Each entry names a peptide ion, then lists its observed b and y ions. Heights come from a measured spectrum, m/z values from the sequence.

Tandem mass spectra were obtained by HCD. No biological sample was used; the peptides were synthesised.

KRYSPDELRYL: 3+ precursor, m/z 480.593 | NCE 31
132.102	110	y(1)+
224.637	50	b(3)++
268.153	50	b(4)++
285.203	40	b(2)+
295.165	70	y(2)+
316.679	160	b(5)++
374.193	360	b(6)++
438.714	100	b(7)++
448.267	40	b(3)+
451.266	500	y(3)+
453.240	230	y(7)++
495.256	30	b(8)++
535.299	370	b(4)+
564.350	949	y(4)+
573.307	200	b(9)++
654.838	40	b(10)++
656.338	150	y(10)++
693.393	999	y(5)+
747.378	190	b(6)+
808.420	839	y(6)+
876.421	80	b(7)+
905.473	190	y(7)+

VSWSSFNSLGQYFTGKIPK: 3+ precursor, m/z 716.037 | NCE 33
147.113	100	y(1)+
187.108	240	b(2)+
244.166	999	y(2)+
357.250	150	y(3)+
395.745	20	y(7)++
460.219	10	b(4)+
477.276	30	y(8)++
485.345	20	y(4)+
541.306	20	y(9)++
542.366	120	y(5)+
569.816	70	y(10)++
626.358	40	y(11)++
643.414	180	y(6)+
669.874	80	y(12)++
726.896	140	y(13)++
790.482	200	y(7)+
800.430	120	y(14)++
843.946	210	y(15)++
887.462	420	y(16)++
953.545	200	y(8)+
980.502	130	y(17)++
1024.018	120	y(18)++
1081.604	70	y(9)+
1138.625	410	y(10)+
1251.710	100	y(11)+
1338.742	90	y(12)+
1452.785	50	y(13)+

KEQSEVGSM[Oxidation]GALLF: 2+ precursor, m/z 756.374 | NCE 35
166.086	619	y(1)+
258.145	90	b(2)+
279.170	999	y(2)+
386.203	160	b(3)+
392.254	30	y(3)+
423.204	50	b(8)++
473.235	90	b(4)+
496.721	160	b(9)++
525.232	679	b(10)++
560.751	170	b(11)++
602.278	270	b(5)+
617.293	50	b(12)++
701.346	470	b(6)+
758.368	180	b(7)+
845.400	200	b(8)+
992.435	70	b(9)+
1049.457	180	b(10)+
1120.494	559	b(11)+
1233.578	270	b(12)+

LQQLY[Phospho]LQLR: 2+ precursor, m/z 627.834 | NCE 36
175.119	539	y(1)+
242.150	899	b(2)+
288.203	370	y(2)+
370.208	220	b(3)+
416.262	400	y(3)+
443.233	150	y(6)++
483.293	20	b(4)+
529.346	629	y(4)+
726.322	20	b(5)+
772.375	989	y(5)+
839.406	20	b(6)+
885.459	999	y(6)+
1013.518	100	y(7)+

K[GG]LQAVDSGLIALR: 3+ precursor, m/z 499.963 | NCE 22
175.119	30	y(1)+
236.666	150	y(4)++
278.166	30	b(4)++
288.203	120	y(2)+
293.208	70	y(5)++
321.719	20	y(6)++
327.700	70	b(5)++
356.229	60	b(2)+
359.240	629	y(3)+
365.235	90	y(7)++
385.214	70	b(6)++
422.748	30	y(8)++
428.730	80	b(7)++
457.241	80	b(8)++
472.324	999	y(4)+
484.288	70	b(3)+
507.801	10	y(10)++
513.783	130	b(9)++
555.325	330	b(4)+
570.325	60	b(10)++
571.830	10	y(11)++
585.408	200	y(5)+
605.843	20	b(11)++
642.430	280	y(6)+
654.393	190	b(5)+
729.462	180	y(7)+
769.420	160	b(6)+
844.489	330	y(8)+
856.452	60	b(7)+
913.474	390	b(8)+
1026.558	240	b(9)+

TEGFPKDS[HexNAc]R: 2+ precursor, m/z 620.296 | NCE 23
231.098	210	b(2)+
288.119	200	b(3)+
403.206	140	y(5)++
435.187	180	b(4)+
465.230	999	y(2)+
476.740	50	y(6)++
505.251	879	y(7)++
569.772	60	y(8)++
775.362	759	b(7)+
805.405	889	y(5)+
1009.495	250	y(7)+

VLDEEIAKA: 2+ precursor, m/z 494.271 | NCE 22
213.160	410	b(2)+
218.150	60	y(2)+
289.187	40	y(3)+
328.187	50	b(3)+
402.271	30	y(4)+
444.737	40	y(8)++
449.748	90	b(8)++
457.229	20	b(4)+
531.314	40	y(5)+
586.272	30	b(5)+
660.356	80	y(6)+
699.356	30	b(6)+
770.393	80	b(7)+
775.383	999	y(7)+
888.467	210	y(8)+
898.488	10	b(8)+

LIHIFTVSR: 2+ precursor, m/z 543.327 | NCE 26
227.175	20	b(2)+
364.234	210	b(3)+
430.243	999	y(7)++
462.267	40	y(4)+
477.318	60	b(4)+
486.785	70	y(8)++
609.336	270	y(5)+
624.387	10	b(5)+
722.420	210	y(6)+
859.478	110	y(7)+

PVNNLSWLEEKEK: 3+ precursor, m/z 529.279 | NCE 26
147.113	90	y(1)+
197.128	230	b(2)+
202.629	20	y(3)++
267.150	20	y(4)++
276.155	60	y(2)+
311.171	80	b(3)+
331.671	40	y(5)++
388.213	250	y(6)++
404.250	110	y(3)+
425.214	390	b(4)+
481.253	200	y(7)++
524.769	170	y(8)++
533.293	260	y(4)+
538.298	310	b(5)+
581.311	50	y(9)++
625.330	330	b(6)+
638.333	90	y(10)++
662.336	889	y(5)+
695.354	999	y(11)++
720.362	60	b(12)++
744.888	480	y(12)++
775.420	649	y(6)+
811.410	170	b(7)+
924.494	20	b(8)+
961.499	320	y(7)+
1048.531	230	y(8)+
1053.536	20	b(9)+
1161.615	30	y(9)+

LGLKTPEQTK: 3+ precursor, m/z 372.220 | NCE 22
171.113	50	b(2)+
248.160	20	y(2)+
301.661	40	y(5)++
376.219	20	y(3)+
416.232	110	y(7)++
472.774	100	y(8)++
501.285	999	y(9)++
505.262	20	y(4)+
513.340	10	b(5)+
602.314	140	y(5)+
703.362	110	y(6)+
831.457	20	y(7)+